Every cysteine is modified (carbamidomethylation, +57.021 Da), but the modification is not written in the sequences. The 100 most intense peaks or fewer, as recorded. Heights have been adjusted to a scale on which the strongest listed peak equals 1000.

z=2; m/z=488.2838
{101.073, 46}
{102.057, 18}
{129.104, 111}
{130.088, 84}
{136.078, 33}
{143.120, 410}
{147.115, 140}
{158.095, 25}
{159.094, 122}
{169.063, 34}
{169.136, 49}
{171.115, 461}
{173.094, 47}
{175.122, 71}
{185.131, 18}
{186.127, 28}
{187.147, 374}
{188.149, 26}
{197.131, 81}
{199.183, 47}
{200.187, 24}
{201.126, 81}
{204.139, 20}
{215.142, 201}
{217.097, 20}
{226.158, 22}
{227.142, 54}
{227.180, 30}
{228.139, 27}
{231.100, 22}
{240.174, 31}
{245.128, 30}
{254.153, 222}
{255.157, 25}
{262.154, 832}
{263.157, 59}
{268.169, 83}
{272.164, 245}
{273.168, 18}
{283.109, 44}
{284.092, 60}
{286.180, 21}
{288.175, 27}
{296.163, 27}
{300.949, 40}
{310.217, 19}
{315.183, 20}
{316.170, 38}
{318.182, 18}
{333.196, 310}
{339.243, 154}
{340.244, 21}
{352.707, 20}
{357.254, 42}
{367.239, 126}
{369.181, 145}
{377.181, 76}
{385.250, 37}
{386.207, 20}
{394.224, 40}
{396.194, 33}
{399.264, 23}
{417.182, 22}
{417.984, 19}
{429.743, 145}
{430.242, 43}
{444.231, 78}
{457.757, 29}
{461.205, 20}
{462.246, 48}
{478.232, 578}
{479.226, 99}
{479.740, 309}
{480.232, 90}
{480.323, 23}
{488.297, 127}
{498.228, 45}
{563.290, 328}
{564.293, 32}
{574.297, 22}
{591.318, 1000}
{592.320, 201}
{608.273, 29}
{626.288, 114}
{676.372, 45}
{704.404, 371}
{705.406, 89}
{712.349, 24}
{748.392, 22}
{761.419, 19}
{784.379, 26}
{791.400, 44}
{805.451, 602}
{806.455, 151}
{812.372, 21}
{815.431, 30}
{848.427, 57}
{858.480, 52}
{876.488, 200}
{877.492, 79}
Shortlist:
  VATLITDSR (almost certain)
Modifications: none
Precursor mass error: +13.7 ppm
Share of listed intensity explained: 67%
Backbone bonds with an ion: 8 of 8
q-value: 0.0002
Protein's organism: Carnobacterium maltaromaticum
Precursor neutral mass: 974.553 Da
Order taken from the database: none
Fragment annotation:
ion	m/z
a2	143.12
y1-NH3	158.10
b2	171.12
AT internal	173.09
y1	175.12
TL-CO internal	187.15
TL-CO internal iso1	188.15
TL-H2O internal	197.13
LI-CO internal	199.18
TL internal	215.14
LI internal	227.18
y2-NH3	245.13
b3-H2O	254.15
b3-H2O iso1	255.16
y2	262.15
y2 iso1	263.16
ATL-H2O internal	268.17
b3	272.16
b3 iso1	273.17
ATL internal	286.18
y5²⁺	296.16
y6²⁺	352.71
a4	357.25
b4-H2O	367.24
y3	377.18
b4	385.25
y7-H2O²⁺	394.22
ATLI internal	399.26
y8-H2O²⁺	429.74
y8-H2O²⁺ iso1	430.24
y4-NH3	461.21
y4	478.23
b5-H2O	480.32
y5-NH3	574.30
y5	591.32
y5 iso1	592.32
y6	704.40
y6 iso1	705.41
y7	805.45
y7 iso1	806.46
y8-H2O	858.48
y8	876.49
y8 iso1	877.49

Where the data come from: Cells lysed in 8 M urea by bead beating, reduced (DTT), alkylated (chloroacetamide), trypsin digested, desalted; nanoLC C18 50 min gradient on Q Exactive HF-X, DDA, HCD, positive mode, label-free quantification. Conditions of this sample: material: bacterial cells; medium: meat simulation medium; time: exponential growth phase. The digest was prepared with trypsin. Recorded with HCD fragmentation (instrument: Q Exactive HF-X).